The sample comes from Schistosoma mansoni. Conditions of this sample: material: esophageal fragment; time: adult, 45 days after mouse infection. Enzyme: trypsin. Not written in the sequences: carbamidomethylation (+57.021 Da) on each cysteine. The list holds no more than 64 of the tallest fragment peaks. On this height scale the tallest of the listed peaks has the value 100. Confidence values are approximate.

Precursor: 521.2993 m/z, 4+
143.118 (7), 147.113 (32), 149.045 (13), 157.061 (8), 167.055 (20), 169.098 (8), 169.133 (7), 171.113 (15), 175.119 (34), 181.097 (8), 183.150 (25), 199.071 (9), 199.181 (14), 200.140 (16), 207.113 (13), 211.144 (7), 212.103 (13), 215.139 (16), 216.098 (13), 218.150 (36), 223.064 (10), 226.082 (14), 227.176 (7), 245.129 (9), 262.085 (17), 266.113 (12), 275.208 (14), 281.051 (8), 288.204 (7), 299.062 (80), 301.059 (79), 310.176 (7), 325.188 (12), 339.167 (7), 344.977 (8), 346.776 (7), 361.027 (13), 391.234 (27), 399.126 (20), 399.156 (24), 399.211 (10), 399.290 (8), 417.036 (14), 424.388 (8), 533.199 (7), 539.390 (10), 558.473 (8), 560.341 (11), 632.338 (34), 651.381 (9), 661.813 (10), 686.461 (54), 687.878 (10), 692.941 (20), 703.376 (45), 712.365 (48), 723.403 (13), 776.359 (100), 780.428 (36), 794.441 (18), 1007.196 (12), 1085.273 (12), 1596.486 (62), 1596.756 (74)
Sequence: AKLILFPLNPAKPQAM(ox)DAK
Match probability: 90%
PTMs: oxidation on M16; Molecular formula: C96H160N24O25S; Monoisotopic mass: 2081.1707 Da; Precursor mass error: -1.3 ppm; Explained intensity: 22%; Measured neutral mass: 2081.168 Da
Marked peaks:
y1 147.113
y2 218.150
y7 776.359
b2 200.140
b5 539.390
b6 686.461
y7-CH4SO 712.365